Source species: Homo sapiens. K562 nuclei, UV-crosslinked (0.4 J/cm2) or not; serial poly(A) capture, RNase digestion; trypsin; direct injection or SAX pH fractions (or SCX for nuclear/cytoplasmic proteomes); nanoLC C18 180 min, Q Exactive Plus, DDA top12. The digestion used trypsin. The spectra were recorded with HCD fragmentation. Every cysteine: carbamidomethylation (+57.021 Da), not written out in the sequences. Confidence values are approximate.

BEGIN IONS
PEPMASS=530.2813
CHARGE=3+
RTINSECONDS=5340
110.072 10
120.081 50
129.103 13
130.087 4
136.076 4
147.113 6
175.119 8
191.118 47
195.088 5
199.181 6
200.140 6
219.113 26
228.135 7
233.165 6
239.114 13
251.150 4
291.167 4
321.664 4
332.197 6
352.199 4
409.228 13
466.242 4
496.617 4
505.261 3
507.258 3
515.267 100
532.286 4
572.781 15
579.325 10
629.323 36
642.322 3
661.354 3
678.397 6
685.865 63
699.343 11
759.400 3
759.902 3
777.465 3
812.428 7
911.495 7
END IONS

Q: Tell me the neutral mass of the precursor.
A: 1587.822 Da; that is (m/z − 1.00728) times 3.

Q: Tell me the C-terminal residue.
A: Arginine, written R.

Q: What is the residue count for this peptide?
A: The peptide is 13 residues long.

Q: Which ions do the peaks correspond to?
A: y1 +R 175.119; y6^2+ 409.228; y8^2+ +PD 515.267; y9^2+ +D 572.781; y10^2+ +L 629.323; y11^2+ +L 685.865; y12^2+ +F 759.400; b2 +AF 219.113; b3 +L 332.197; b12-17^2+ 699.343; a2 191.118; int VQ-28 200.140; int VQ 228.135; imm. F 120.081; y12^2+ isotope 759.902

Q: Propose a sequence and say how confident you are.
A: AFLLDPDRCVVQR (99%)

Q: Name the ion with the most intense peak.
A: At m/z 515.267: y8^2+, corresponding to the last 8 residues (PDRCVVQR), charge 2+.